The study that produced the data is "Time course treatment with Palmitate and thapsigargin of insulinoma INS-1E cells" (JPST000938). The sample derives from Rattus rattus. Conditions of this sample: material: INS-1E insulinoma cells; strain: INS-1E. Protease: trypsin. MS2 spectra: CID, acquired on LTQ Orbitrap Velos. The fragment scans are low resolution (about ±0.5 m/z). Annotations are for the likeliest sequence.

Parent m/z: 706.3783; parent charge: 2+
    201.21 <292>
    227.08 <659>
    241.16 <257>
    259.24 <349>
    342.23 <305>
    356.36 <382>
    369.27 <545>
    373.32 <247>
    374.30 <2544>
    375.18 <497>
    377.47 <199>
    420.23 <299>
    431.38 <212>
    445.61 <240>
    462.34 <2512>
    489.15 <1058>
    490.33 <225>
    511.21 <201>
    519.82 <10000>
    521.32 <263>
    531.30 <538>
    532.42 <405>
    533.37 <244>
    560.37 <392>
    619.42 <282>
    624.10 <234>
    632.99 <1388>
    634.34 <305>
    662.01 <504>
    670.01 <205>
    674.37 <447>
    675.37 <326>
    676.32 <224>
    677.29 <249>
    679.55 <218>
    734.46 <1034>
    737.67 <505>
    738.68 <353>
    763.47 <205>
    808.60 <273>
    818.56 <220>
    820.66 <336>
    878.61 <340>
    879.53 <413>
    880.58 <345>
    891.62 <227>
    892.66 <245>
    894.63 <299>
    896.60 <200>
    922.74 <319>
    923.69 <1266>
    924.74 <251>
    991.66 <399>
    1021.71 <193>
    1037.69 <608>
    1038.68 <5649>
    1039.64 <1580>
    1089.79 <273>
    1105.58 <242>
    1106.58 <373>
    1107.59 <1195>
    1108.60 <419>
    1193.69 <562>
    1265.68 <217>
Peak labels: y3 +PEE (374.30), y4 +D (489.15), b1 +(itraq8)-K(itraq8) (737.67), b2 +A (808.60), b3 +D (923.69), b4 +D (1038.68), b4++ (519.82), b6++ +PE (632.99), y2-H2O (259.24), b4-NH3 (1021.71), y3 isotope (375.18), y4 isotope (490.33), b3 isotope (924.74), b4 isotope (1039.64)
Candidate sequences:
  (itraq8)-K(itraq8)ADDPEE 95%
Mods: an iTRAQ 8-plex tag on the N-terminus and an iTRAQ 8-plex tag on K1 | Molecular formula: C46[13C]14H98N14[15N]2O22 | Calculated monoisotopic mass: 1410.7452 Da | Error: -2.2 ppm | Bonds covered: 5 of 6